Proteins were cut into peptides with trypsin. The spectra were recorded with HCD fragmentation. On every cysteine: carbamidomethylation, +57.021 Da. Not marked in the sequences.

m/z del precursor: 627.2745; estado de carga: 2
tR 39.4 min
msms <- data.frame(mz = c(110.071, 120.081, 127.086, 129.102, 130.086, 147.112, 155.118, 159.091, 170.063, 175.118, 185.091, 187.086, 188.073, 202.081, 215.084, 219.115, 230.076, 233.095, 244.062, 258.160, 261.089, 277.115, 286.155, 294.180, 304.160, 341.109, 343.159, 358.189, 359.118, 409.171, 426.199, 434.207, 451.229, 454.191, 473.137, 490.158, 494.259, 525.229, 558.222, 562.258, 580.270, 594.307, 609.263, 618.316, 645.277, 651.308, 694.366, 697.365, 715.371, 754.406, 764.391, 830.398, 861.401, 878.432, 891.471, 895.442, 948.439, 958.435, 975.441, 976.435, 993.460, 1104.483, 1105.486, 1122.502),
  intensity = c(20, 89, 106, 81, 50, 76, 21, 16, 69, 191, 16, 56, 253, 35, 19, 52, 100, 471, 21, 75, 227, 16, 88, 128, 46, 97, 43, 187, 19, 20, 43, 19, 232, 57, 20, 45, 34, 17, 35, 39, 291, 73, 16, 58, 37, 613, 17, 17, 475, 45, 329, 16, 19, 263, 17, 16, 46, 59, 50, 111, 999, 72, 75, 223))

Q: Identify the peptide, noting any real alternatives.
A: MEN[+0.9840]NLAEFER
Estimated confidence: very strong, 99%

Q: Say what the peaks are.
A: 175.118 [y1] | 304.160 [y2] | 451.229 [y3] | 580.270 [y4] | 651.308 [y5] | 764.391 [y6] | 878.432 [y7] | 993.460 [y8] | 1122.502 [y9] | 261.089 [b2] | 490.158 [b4] | 562.258 [y4-H2O] | 861.401 [y7-NH3] | 975.441 [y8-H2O] | 976.435 [y8-NH3] | 1104.483 [y9-H2O] | 473.137 [b4-NH3] | 233.095 [a2] | 202.081 [internal-N[+0.9840]N-CO] | 230.076 [internal-N[+0.9840]N] | 277.115 [internal-EF] | 341.109 [internal-EN[+0.9840]N-H2O] | 343.159 [internal-N[+0.9840]NL] | 359.118 [internal-EN[+0.9840]N] | 120.081 [F immonium] | 1105.486 [y9-H2O iso1]

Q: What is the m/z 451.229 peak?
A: What appears at m/z 451.229 is y3, namely the last 3 residues (FER), charge 1+.

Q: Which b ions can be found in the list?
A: b2 and b4.

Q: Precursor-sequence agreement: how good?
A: Error in ppm: -3.9 (calculated m/z 627.2770).